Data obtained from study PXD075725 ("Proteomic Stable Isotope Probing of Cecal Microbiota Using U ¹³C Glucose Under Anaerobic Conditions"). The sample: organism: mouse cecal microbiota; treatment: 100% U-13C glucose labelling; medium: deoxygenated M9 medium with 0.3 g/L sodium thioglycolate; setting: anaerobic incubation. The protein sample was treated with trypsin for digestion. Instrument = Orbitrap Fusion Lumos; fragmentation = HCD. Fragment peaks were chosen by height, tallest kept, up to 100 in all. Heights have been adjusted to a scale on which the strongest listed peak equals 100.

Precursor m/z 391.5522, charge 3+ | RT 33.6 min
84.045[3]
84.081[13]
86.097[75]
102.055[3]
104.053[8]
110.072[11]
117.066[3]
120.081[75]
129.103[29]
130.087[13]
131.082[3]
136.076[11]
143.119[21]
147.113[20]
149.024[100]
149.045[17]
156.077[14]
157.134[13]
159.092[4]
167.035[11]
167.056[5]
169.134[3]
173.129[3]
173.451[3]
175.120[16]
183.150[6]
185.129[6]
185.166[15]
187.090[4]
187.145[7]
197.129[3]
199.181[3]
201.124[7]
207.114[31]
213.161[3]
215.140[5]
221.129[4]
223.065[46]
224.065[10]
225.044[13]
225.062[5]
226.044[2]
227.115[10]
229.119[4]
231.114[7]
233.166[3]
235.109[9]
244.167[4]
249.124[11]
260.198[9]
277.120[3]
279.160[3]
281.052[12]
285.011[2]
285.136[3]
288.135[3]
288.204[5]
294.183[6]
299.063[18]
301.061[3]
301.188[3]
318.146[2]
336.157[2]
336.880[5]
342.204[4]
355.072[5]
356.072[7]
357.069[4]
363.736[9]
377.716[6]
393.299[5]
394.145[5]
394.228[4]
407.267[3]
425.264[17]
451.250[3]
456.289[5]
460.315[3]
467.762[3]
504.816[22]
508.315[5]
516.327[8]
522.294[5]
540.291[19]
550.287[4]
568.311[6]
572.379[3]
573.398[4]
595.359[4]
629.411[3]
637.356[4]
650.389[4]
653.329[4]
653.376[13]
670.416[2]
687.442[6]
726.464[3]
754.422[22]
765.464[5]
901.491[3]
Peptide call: IASFTIDHLR
Confidence in the match: confident, 99%
Modifications: none
Formula: C53H85N15O15
Cleavages seen: 8 of 9
Measured neutral mass: 1171.635 Da
Stretches of unproven order: I1-A2
Ion assignments:
  86.097 imm(L/I)
  120.081 imm(F)
  754.422 y6
  540.291 y4
  425.264 y3
  175.120 y1
  157.134 a2
  653.376 y5
  110.072 imm(H)
  185.129 b2
  377.716 y6++
  288.204 y2
  244.167 a3
  901.491 y7
  451.250 y7++
  318.146 internal SFT-H2O
  336.157 internal SFT